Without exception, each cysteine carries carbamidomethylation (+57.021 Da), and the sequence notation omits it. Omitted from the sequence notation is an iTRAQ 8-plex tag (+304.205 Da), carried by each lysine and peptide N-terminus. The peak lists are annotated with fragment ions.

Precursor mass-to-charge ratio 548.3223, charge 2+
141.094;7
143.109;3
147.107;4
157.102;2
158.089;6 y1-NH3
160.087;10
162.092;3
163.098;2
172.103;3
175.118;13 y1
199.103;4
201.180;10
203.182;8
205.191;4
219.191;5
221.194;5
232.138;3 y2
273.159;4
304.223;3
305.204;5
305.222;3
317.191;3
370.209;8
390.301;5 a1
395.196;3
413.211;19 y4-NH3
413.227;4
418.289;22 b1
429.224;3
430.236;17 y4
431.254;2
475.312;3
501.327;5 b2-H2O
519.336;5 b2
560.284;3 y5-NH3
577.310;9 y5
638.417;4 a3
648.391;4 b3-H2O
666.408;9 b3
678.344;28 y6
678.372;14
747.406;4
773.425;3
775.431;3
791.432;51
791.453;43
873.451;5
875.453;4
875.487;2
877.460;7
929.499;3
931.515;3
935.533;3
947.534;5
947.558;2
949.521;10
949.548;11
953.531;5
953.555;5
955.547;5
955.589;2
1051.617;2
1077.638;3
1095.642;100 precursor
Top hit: LTFPTGR [near certain]
Mods: only the fixed ones
Calculated monoisotopic mass: 1094.6391 Da
Mass error: -8.3 ppm
Bond coverage: 5 of 6
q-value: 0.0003
From protein: Putative phospholipase B-like 2 (Plbd2, Q3TCN2)
Taxon: Mus musculus
Order taken from the database: P4-T5

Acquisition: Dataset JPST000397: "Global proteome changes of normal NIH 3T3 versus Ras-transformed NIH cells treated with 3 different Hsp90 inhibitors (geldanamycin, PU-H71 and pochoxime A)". organism=Mus musculus. The sample: material: cultured fibroblast cells; time: 24 h treatment; medium: DMEM with 10% fetal bovine serum; mixed in run: normal NIH-3T3 and Ras-transformed NIH-3T3 cells treated with vehicle (DMSO), geldanamycin, PU-H71 or pochoxime A. The protein sample was treated with trypsin for digestion. MS used: TripleTOF 5600.